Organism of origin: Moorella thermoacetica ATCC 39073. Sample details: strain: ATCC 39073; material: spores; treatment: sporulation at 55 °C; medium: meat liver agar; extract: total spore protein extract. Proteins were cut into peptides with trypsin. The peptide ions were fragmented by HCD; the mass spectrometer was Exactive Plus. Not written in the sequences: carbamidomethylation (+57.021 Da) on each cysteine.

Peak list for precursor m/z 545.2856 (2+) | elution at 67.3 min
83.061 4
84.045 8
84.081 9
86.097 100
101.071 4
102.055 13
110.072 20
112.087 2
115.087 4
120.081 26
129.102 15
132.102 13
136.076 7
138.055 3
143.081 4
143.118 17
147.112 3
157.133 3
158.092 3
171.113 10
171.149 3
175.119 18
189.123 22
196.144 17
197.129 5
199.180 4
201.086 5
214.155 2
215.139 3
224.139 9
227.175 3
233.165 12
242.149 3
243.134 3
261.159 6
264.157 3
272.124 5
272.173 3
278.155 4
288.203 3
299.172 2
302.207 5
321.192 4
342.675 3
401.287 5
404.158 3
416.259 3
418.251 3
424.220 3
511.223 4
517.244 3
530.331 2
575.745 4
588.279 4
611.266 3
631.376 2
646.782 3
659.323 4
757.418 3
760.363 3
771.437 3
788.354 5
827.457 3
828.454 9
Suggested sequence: AM[Oxidation]QGIAAELGL
Confidence: high, 99%
Modified residues: oxidation on M2; Theoretical neutral mass: 1088.5536 Da; Mass error: +2.8 ppm; Matched intensity: 43%
Fragment annotation: 84.045: imm(E-H2O), 86.097: imm(L/I), 101.071: imm(Q), 102.055: imm(E), 132.102: y1, 171.113: y2-H2O, 189.123: y2, 242.149: internal-GIA, 272.124: internal-AAE, 299.172: internal-QGI, 302.207: y3, 404.158: b4, 517.244: b5, 588.279: b6, 659.323: b7, 760.363: a8, 788.354: b8